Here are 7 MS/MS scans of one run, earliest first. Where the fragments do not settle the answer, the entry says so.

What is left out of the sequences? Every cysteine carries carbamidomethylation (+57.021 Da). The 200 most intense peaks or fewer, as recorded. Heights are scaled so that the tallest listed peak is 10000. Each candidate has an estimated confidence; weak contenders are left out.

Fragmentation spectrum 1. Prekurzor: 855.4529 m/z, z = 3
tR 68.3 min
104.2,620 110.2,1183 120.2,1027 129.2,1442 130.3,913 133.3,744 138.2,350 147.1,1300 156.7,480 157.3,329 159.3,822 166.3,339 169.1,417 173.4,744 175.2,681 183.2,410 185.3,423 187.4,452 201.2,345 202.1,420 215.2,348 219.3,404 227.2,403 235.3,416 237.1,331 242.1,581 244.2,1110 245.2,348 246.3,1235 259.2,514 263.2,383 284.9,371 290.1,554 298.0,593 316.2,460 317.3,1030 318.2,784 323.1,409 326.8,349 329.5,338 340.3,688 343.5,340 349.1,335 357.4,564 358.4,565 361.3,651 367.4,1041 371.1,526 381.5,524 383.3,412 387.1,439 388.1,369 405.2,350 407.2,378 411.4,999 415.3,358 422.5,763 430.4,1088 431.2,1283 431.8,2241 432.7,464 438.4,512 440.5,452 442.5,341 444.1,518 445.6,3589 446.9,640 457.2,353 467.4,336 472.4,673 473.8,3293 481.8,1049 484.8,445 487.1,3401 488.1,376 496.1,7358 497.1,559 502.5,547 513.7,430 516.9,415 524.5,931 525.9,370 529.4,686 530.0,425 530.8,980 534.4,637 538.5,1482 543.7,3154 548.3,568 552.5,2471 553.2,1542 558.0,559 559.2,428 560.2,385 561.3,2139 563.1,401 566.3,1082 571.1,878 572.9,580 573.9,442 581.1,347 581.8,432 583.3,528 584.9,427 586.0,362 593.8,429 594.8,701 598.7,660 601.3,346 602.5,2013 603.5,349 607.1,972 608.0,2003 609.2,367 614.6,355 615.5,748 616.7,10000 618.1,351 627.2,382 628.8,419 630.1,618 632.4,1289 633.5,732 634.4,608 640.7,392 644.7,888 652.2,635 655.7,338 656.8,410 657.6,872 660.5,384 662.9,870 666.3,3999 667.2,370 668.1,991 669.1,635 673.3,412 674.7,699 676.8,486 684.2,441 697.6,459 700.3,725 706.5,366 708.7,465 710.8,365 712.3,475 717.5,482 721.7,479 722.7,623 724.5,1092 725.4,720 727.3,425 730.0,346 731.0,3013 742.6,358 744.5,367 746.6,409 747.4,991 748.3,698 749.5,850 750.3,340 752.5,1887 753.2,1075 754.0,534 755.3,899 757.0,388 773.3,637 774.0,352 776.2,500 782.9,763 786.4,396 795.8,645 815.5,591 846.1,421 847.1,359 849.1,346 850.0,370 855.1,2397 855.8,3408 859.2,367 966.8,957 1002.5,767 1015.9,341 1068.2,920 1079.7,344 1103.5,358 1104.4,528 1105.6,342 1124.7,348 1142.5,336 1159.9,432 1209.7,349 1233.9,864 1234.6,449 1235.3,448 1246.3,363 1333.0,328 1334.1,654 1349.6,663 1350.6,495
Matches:
* RPIAQWHTLQVEEEVDAMLAVK selected as M+1 [65%]
* RPIAQWHTLQ[Deamidated]VEEEVDAMLAVK [15%]
Marked peaks for the first candidate: 110.2 imm. H, 129.2 a1 or y1-18, 147.1 y1, 159.3 y3(2+), 246.3 y2, 317.3 y3, 367.4 b3, 430.4 y4, 438.4 b4, 445.6 b7(2+), 496.1 b8(2+), 552.5 b9(2+), 561.3 y5, 566.3 b5, 632.4 y6, 644.7 b16(3+), 666.3 b11(2+), 731.0 y13(2+), 747.4 y7, 752.5 b6, 966.8 b16(2+), 1103.5 b9

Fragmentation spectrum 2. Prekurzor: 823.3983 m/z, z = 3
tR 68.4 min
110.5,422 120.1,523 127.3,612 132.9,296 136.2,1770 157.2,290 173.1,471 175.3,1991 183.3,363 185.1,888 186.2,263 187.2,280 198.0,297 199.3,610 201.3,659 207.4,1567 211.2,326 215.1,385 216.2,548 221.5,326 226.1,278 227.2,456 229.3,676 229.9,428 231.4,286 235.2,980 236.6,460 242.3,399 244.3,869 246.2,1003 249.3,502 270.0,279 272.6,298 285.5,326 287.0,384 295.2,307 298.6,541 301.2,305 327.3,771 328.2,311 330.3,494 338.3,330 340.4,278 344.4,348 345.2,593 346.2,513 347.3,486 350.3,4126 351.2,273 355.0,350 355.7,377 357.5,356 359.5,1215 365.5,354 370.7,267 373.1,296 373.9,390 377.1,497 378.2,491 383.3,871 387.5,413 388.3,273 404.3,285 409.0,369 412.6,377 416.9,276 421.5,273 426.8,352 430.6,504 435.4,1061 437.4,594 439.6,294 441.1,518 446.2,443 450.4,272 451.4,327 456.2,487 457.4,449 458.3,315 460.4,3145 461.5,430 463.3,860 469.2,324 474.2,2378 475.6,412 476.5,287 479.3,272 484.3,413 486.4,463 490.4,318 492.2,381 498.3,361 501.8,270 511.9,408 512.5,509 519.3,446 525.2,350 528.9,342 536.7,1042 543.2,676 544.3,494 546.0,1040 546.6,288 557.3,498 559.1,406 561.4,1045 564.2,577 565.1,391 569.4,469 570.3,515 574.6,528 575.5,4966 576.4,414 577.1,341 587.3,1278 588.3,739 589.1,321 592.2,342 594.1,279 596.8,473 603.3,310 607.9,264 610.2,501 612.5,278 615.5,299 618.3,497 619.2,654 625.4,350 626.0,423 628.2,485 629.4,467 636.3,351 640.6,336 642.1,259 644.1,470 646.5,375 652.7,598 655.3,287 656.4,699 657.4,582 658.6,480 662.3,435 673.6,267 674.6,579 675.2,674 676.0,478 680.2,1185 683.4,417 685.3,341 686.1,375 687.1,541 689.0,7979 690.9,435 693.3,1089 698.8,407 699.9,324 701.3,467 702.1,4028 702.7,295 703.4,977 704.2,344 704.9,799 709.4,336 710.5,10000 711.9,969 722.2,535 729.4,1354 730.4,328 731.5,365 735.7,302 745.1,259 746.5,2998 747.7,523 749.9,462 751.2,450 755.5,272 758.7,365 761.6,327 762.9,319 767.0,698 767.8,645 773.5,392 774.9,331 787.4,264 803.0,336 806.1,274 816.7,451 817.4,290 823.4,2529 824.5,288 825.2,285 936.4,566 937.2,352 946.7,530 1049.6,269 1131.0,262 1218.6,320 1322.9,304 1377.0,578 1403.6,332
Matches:
* YADLTEDQLPSCESLK[Carbamyl]DTIAR [90%]
Marked peaks: 136.2 imm. Y, 175.3 y1, 235.2 b2, 246.2 y2, 350.3 b3, 351.2 b3 isotope, 359.5 y3, 435.4 a4, 460.4 y4, 461.5 y4 isotope, 463.3 b4, 474.2 y12(3+) or y8(2+), 575.5 y5, 576.4 y5 isotope, 693.3 b6, 710.5 y12(2+), 746.5 y6, 946.7 y8, 1049.6 b9

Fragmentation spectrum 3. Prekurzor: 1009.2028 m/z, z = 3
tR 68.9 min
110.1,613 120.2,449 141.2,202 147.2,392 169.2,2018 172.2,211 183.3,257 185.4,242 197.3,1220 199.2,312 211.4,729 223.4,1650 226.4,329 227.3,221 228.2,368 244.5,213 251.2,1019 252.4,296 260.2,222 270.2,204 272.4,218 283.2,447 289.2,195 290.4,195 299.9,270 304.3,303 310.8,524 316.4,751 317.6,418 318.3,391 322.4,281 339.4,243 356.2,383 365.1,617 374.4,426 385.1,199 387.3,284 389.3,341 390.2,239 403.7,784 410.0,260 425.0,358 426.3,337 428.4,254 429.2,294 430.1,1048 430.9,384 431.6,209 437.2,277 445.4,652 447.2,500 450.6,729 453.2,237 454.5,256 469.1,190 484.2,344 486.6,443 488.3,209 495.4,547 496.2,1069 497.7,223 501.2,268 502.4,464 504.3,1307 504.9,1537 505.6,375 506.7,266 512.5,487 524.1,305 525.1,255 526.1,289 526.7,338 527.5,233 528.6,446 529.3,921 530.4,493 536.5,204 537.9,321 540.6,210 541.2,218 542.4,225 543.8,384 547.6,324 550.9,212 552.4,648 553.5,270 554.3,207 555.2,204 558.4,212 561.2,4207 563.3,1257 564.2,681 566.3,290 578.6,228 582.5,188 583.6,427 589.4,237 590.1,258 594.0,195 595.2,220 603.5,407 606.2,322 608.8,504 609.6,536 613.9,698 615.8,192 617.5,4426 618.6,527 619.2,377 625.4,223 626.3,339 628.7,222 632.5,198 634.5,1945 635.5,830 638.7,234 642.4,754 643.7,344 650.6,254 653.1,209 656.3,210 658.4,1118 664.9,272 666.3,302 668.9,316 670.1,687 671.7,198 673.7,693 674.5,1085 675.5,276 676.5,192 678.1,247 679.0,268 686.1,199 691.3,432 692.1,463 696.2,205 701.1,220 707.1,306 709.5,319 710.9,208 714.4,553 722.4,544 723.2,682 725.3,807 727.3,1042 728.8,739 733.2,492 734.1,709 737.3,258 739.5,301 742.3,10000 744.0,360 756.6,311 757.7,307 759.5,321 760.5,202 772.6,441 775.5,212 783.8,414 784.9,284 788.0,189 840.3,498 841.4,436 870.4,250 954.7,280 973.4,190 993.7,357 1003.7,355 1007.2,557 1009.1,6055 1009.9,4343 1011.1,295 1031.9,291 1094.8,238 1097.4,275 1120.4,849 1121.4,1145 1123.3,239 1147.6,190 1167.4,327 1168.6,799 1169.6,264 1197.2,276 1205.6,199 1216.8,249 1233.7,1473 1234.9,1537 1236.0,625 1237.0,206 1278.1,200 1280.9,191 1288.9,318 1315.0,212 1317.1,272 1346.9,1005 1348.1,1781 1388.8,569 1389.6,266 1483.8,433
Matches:
* HIAQLAGNSDLILPVPAFN[Deamidated]VINGGSHAGNK [75%]
* HIAQLAGNSDLILPVPAFNVIN[Deamidated]GGSHAGNK [20%]
Marked peaks for the first candidate: 120.2 imm. F, 147.2 y1, 223.4 a2, 251.2 b2, 318.3 y3, 389.3 y4, 504.3 b10(2+), 563.3 b5, 617.5 b12(2+), 634.5 b6, 635.5 b6 isotope, 658.4 y13(2+), 727.3 y8, 742.3 y15(2+), 1120.4 b11, 1168.6 y12, 1169.6 y12 isotope, 1233.7 b12, 1346.9 b13, 1483.8 y15

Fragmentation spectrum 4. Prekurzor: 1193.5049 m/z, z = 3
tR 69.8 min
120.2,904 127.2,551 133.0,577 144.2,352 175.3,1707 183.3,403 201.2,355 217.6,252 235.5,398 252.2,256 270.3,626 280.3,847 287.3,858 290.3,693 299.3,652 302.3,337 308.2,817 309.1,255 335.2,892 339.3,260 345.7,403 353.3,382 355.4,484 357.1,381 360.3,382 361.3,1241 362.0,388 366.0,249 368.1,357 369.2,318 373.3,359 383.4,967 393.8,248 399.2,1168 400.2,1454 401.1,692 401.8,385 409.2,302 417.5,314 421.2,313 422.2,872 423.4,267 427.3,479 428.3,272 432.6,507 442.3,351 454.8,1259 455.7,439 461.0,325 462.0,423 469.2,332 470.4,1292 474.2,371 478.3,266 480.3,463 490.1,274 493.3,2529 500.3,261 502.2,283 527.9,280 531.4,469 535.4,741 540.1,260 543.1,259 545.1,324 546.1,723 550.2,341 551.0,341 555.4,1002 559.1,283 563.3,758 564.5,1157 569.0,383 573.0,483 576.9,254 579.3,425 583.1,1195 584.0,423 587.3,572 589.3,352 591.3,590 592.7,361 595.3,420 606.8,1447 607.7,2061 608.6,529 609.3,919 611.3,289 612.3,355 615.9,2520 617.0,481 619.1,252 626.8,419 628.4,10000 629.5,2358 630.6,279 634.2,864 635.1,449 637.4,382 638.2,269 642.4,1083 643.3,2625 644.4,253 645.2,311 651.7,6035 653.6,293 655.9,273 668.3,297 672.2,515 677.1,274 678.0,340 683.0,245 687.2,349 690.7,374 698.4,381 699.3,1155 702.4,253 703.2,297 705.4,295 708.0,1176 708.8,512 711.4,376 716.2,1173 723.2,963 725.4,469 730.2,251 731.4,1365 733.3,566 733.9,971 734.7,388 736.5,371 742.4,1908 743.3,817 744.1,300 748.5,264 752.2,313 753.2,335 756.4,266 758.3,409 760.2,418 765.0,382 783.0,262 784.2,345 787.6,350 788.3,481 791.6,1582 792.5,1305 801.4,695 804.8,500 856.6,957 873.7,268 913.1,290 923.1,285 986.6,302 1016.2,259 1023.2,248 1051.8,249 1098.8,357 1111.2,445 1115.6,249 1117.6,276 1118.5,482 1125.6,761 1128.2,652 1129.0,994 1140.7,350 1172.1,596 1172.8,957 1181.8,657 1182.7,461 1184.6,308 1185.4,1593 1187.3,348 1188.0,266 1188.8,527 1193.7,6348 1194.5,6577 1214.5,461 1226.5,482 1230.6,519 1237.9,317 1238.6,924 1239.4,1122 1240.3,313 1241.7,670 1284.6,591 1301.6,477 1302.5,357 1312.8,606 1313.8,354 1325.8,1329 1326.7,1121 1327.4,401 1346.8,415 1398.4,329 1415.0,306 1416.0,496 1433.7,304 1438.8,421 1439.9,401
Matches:
* QTFTGHESDINAICFFPN[Deamidated]GEAICTGSDDASCR [70%]
* QTFTGHESDINAICFFPNGEAICTGSDDASCR selected as M+1 [20%]
* QTFTGHESDIN[Deamidated]AICFFPNGEAICTGSDDASCR [5%]
Marked peaks for the first candidate: 120.2 imm. F, 175.3 y1, 335.2 y2, 422.2 y3, 478.3 b4, 493.3 y4, 615.9 b11(2+), 651.7 b12(2+), 708.0 b13(2+), 723.2 y6, 801.4 b7, 1230.6 b11, 1301.6 b12, 1302.5 b12 isotope

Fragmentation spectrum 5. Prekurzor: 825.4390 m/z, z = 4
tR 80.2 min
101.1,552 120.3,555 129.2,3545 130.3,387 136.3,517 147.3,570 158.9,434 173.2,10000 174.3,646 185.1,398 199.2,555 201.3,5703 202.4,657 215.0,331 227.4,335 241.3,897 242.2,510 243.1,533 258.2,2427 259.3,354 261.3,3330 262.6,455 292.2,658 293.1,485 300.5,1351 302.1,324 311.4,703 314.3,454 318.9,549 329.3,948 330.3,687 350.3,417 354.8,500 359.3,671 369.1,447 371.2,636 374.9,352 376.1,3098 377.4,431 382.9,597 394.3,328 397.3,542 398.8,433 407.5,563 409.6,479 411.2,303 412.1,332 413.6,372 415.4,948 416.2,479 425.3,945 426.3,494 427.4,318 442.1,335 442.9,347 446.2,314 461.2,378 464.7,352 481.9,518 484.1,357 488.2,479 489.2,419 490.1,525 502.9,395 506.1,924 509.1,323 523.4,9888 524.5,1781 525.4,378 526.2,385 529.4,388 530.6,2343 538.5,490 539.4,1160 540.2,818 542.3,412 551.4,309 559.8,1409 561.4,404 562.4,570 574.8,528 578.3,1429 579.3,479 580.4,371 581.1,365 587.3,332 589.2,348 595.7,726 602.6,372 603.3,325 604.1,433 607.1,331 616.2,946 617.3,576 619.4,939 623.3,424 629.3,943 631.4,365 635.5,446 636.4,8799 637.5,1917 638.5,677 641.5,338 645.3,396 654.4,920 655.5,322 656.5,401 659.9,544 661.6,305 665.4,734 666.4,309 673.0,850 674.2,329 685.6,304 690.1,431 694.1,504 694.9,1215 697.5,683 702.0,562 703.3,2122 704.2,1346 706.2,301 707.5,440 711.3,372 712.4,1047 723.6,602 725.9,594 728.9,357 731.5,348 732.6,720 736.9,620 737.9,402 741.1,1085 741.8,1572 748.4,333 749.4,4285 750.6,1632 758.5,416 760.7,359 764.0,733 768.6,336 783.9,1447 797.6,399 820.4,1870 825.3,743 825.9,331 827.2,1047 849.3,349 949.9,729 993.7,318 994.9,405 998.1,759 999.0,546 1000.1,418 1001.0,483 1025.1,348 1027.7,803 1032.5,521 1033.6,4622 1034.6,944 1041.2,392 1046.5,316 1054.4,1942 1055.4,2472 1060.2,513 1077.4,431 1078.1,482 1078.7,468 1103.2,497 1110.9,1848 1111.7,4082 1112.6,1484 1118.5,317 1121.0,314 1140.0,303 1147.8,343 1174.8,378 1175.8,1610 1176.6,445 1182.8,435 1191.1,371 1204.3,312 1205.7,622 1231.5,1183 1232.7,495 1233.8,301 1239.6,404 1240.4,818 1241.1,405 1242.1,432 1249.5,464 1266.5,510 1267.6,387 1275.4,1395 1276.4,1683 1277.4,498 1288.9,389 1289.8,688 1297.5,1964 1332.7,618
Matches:
* SIVDYKPSLDLLEQQHQLIQEALIFDNK selected as M+1 [45%]
* SIVDYKPSLDLLEQQHQ[Deamidated]LIQEALIFDNK [10%]
* SIVDYKPSLDLLEQQ[Deamidated]HQLIQEALIFDNK [10%]
* SIVDYKPSLDLLEQ[Deamidated]QHQLIQEALIFDNK [10%]
Marked peaks for the first candidate: 129.2 y1-18, 147.3 y1, 173.2 a2, 201.3 b2, 261.3 y2, 300.5 b3, 376.1 y3, 415.4 b4, 523.4 y4, 524.5 y4 isotope, 539.4 y9(2+), 559.8 b10(2+), 578.3 b5, 579.3 b5 isotope, 619.4 y5-17, 636.4 y5, 637.5 y5 isotope, 673.0 b12(2+), 749.4 y6, 750.6 y6 isotope, 783.9 b20(3+), 820.4 y7, 1033.6 y26(3+), 1275.4 b22(2+)

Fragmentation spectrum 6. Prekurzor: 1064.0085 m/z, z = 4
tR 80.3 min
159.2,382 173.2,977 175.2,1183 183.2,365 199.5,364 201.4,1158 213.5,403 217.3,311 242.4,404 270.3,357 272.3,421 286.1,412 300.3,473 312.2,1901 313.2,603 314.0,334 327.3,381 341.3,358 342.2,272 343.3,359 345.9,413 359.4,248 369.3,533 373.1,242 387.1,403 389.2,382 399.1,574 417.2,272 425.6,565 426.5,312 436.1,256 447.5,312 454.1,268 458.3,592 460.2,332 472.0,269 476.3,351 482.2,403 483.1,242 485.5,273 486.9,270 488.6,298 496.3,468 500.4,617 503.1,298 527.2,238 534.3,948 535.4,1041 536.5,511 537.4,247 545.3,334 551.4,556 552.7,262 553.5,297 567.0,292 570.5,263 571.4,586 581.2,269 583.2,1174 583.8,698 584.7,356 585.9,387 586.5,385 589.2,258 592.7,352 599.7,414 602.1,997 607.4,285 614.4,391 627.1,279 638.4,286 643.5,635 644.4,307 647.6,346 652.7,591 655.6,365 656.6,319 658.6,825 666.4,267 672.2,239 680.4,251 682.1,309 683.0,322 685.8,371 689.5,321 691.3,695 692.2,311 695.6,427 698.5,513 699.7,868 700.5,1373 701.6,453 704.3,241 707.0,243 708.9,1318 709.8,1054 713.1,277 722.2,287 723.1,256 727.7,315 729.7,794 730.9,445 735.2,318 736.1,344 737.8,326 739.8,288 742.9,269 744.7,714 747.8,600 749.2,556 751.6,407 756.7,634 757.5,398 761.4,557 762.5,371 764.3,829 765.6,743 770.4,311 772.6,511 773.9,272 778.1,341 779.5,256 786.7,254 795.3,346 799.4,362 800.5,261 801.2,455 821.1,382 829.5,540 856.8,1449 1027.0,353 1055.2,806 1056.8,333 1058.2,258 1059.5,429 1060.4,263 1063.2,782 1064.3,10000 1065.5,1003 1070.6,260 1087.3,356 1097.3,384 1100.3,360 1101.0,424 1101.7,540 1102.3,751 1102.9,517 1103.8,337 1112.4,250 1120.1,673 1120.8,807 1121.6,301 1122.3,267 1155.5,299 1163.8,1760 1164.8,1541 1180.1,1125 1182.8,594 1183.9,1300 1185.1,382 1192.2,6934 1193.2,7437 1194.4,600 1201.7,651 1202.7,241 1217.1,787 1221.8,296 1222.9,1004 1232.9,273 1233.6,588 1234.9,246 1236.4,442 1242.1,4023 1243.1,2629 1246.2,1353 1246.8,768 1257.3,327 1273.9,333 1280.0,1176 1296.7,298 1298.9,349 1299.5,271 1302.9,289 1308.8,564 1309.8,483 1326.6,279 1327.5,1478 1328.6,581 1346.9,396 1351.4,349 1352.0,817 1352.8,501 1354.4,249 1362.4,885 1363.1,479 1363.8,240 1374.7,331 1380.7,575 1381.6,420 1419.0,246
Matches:
* ISESTAQNYAHLTIAGLVGSIDNDFCGTDMTIGTDSALHR selected as M+1 [60%]
* ISESTAQNYAHLTIAGLVGSIDN[Deamidated]DFCGTDMTIGTDSALHR [10%]
Marked peaks for the first candidate: 173.2 a2, 175.2 y1, 312.2 y2, 417.2 b4, 496.3 y4, 500.4 b5-18, 583.2 y5, 602.1 b11(2+), 658.6 b12(2+), 698.5 y6, 708.9 b13(2+), 765.6 b14(2+), 799.4 y7, 1055.2 b21-18(2+), 1070.6 y10, 1120.1 y20(2+), 1163.8 y21(2+), 1192.2 y22(2+), 1201.7 y11, 1362.4 y26(2+)

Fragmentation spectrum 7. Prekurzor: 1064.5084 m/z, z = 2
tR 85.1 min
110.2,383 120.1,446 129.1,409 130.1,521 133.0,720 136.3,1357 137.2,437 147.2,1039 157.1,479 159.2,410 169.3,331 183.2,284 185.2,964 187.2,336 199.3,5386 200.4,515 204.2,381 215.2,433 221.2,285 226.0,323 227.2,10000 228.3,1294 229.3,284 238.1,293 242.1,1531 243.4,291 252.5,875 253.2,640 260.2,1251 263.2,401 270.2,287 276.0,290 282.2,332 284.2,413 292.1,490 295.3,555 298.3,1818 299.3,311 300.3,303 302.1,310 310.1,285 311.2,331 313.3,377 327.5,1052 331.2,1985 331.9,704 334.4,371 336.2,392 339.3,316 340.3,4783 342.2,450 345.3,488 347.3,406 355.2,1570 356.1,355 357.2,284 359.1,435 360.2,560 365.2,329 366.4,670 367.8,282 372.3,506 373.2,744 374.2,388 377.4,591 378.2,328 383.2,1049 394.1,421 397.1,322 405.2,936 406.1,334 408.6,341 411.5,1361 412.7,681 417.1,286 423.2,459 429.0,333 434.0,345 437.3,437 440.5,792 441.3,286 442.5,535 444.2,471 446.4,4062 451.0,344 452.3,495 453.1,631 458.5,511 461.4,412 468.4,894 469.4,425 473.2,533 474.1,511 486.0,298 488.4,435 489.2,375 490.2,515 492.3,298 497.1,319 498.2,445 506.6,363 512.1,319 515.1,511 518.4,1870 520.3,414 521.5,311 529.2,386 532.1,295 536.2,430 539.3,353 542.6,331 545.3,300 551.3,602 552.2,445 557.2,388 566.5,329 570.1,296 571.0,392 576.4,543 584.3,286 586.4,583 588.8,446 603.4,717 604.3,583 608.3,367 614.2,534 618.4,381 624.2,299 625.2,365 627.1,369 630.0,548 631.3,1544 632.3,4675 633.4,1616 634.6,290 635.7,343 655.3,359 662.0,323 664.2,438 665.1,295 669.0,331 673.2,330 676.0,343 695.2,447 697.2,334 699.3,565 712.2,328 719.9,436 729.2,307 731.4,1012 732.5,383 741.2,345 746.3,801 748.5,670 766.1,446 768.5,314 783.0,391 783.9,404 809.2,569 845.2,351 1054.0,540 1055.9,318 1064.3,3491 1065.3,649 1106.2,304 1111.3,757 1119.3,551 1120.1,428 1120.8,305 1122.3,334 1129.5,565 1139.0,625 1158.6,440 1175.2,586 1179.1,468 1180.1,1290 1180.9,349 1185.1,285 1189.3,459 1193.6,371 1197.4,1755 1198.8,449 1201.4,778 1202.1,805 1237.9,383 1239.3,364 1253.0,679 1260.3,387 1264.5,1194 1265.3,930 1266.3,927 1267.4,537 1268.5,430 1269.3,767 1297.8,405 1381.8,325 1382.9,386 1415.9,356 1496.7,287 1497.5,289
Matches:
* LLLAGYDDFN[Deamidated]CNVWDALK [50%]
* LLLAGYDDFNCN[Deamidated]VWDALK [40%]
Marked peaks for the first candidate: 120.1 imm. F, 136.3 imm. Y, 147.2 y1, 159.2 imm. W, 199.3 a2, 227.2 b2, 242.1 y2-18, 260.2 y2, 331.2 y3, 340.3 b3, 383.2 a4, 411.5 b4, 446.4 y4, 468.4 b5, 631.3 b6, 632.3 y5, 633.4 y5 isotope, 731.4 y6, 732.5 y6 isotope, 746.3 b7, 1496.7 b13

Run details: Species listed for the study: Homo sapiens and Mus musculus. Proteolysis was carried out with trypsin. Note that the data were acquired on Orbitrap Fusion Lumos with HCD fragmentation. MS2 resolution: low (0.5 m/z tolerance).